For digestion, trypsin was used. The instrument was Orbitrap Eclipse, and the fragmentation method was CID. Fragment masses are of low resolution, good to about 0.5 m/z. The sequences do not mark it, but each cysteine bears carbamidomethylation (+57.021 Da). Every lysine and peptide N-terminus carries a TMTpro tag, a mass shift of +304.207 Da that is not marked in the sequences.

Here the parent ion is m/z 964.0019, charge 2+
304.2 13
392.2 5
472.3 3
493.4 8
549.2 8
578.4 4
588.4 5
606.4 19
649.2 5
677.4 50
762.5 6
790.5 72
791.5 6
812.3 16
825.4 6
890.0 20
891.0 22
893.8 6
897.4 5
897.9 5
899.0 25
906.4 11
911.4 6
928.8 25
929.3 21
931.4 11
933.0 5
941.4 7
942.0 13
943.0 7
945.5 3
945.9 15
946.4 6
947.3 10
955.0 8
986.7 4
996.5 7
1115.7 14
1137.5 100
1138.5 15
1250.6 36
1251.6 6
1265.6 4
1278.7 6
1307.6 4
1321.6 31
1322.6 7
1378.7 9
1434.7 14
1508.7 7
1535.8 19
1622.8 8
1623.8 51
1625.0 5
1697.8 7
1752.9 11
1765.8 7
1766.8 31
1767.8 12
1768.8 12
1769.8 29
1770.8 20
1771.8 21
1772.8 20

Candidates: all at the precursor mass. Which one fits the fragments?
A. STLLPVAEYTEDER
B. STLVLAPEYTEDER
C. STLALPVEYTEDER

C, that is, STLALPVEYTEDER.

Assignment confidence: 0.99
Ion assignments:
- y2 +ER, 304.2
- y5 +TED, 649.2
- y6 +Y, 812.3
- y7 +E, 941.4
- y9 +PV, 1137.5
- y10 +L, 1250.6
- y11 +A, 1321.6
- y12 +L, 1434.7
- y13 +T, 1535.8
- b1 +S, 392.2
- b2 +T, 493.4
- b3 +L, 606.4
- b4 +A, 677.4
- b5 +L, 790.5
- b7 +PV, 986.7
- b8 +E, 1115.7
- b9 +Y, 1278.7
- b11 +TE, 1508.7
- b12 +D, 1623.8
- b13 +E, 1752.9
- b3-H2O, 588.4
- a3, 578.4
- a5, 762.5
- p-H2O(2+), 955.0
- b5+i, 791.5
- y9+i, 1138.5
- y10+i, 1251.6
- y11+i, 1322.6
- b12+i, 1625.0